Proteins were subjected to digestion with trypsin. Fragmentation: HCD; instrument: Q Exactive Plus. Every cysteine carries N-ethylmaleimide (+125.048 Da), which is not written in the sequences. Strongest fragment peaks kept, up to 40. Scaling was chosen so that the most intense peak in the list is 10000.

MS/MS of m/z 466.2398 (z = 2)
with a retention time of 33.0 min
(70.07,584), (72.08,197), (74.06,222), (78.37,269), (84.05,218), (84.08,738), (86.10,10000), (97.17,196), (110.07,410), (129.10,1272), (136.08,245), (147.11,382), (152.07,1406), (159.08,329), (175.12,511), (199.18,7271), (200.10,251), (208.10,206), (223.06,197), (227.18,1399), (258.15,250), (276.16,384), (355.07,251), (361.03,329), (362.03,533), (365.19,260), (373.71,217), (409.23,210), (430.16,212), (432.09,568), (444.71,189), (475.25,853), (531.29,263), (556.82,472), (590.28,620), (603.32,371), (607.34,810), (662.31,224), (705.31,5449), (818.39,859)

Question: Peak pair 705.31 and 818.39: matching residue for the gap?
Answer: Here the gap is 113.08, a match for leucine or isoleucine (L/I) with its residue mass of 113.08.

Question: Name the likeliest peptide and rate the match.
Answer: LIDDAQEK (99%)

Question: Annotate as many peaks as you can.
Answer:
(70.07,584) [unassigned], (72.08,197) [unassigned], (74.06,222) [unassigned], (78.37,269) [unassigned], (84.05,218) [immonium E-H2O], (84.08,738) [immonium K-NH3], (86.10,10000) [immonium L/I], (97.17,196) [unassigned], (110.07,410) [unassigned], (129.10,1272) [y1-H2O], (136.08,245) [unassigned], (147.11,382) [y1], (152.07,1406) [unassigned], (159.08,329) [unassigned], (175.12,511) [unassigned], (199.18,7271) [a2], (200.10,251) [internal AQ], (208.10,206) [unassigned], (223.06,197) [unassigned], (227.18,1399) [b2], (258.15,250) [y2-H2O], (276.16,384) [y2], (355.07,251) [unassigned], (361.03,329) [unassigned], (362.03,533) [unassigned], (365.19,260) [unassigned], (373.71,217) [unassigned], (409.23,210) [unassigned], (430.16,212) [internal DDAQ], (432.09,568) [unassigned], (444.71,189) [unassigned], (475.25,853) [y4], (531.29,263) [unassigned], (556.82,472) [unassigned], (590.28,620) [y5], (603.32,371) [unassigned], (607.34,810) [unassigned], (662.31,224) [unassigned], (705.31,5449) [y6], (818.39,859) [y7]

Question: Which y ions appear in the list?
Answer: y1, y2, y4, y5, y6 and y7.

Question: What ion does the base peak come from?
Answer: m/z 86.10 represents immonium L/I, namely the immonium ion of leucine or isoleucine.